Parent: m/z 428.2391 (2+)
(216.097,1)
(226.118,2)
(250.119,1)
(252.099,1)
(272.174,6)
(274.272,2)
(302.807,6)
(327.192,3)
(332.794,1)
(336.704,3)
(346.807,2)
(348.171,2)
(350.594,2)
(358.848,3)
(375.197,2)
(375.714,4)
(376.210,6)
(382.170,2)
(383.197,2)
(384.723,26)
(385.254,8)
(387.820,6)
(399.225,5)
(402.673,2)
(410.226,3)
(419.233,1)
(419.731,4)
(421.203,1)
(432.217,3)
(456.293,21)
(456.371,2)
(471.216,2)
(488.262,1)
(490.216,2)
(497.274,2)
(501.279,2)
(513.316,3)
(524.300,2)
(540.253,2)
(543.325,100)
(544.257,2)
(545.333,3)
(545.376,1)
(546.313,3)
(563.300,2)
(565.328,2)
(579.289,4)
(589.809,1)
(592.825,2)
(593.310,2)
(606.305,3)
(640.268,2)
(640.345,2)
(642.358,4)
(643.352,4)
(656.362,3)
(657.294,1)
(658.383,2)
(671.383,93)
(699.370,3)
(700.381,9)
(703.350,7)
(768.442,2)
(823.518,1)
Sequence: SPQSALPR
Reliability: near certain, 99%
Calculated monoisotopic mass: 854.4610 Da
Mass error: +3.1 ppm
Matched intensity: 70%
Cleavages seen: 6 of 7
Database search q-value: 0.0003
Residues the ladder does not order: P7-R8
Matched peaks: 216.097: int QS | 226.118: int PQ | 272.174: y2 | 327.192: y6-H2O^2 | 375.714: y7-H2O^2 | 376.210: y7-NH3^2 | 382.170: b4-H2O | 384.723: y7^2 | 385.254: y3 | 419.233: precursor-H2O^2 | 419.731: precursor-NH3^2 | 456.293: y4 | 471.216: b5 | 497.274: int PQSAL | 543.325: y5 | 671.383: y6 | 768.442: y7

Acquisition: The sample material stems from Sus scrofa domesticus. The protease here was trypsin. Acquired on timsTOF Pro.